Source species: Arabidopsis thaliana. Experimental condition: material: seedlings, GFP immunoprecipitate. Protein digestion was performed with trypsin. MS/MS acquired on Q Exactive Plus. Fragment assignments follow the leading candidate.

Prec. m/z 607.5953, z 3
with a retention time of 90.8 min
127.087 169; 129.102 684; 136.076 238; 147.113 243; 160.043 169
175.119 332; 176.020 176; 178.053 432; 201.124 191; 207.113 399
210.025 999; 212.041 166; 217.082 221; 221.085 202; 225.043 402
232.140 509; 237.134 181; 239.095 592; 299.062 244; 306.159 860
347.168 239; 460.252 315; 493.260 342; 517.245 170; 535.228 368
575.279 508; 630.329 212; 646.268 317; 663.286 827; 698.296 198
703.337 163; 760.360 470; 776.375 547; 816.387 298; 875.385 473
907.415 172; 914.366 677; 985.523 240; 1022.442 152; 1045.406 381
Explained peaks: y1 +R = 175.119 | y2 +M = 306.159 | y4 +ND = 535.228 | y5 +Q = 663.286 | y6 +L = 776.375 | y7 +M = 907.415 | y8 +D = 1022.442 | b2 +VH = 237.134 | b7 = 698.296 | b9 +TD = 914.366 | b10 +M = 1045.406 | y5-NH3 = 646.268
Peptide call: VHSGMGETDMLQNDMR
Estimated confidence: almost certain, 99%
Alternative assignments: none
PTMs: none | Elemental formula: C71H117N23O27S3 | Backbone bonds with an ion: 9 of 15 | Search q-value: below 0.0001